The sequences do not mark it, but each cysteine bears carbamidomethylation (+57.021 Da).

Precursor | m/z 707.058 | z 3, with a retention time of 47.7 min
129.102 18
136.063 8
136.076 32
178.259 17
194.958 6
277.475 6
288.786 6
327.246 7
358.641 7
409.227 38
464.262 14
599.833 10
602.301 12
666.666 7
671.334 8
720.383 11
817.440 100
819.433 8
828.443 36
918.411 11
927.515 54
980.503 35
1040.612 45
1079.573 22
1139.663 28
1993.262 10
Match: KVTEGVVDVIVYPSAADKTK [fairly high]
Modified residues: none
Formula: C95H159N23O31
Cleavages seen: 6 of 19
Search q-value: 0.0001
Protein's organism: Mus musculus
Precursor neutral mass: 2118.152 Da
Order not fixed by the main ion series: K1-D8, S14-K20
What each peak is: [(817.440, "y8"), (927.515, "b9"), (1040.612, "b10"), (409.227, "y8++"), (828.443, "b8"), (980.503, "y9"), (136.076, "Imm-Y"), (1139.663, "b11"), (1079.573, "y10"), (129.102, "y1-H2O"), (464.262, "b9++"), (720.383, "y7")]

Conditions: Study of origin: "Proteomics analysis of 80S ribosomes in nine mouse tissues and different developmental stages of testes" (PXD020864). Sample organism: Mus musculus. Sample details: material: liver; time: adult; extract: 80S ribosome (monosome) proteins. Protein digestion was performed with trypsin. Acquisition details: instrument Orbitrap Fusion Lumos, fragmentation HCD.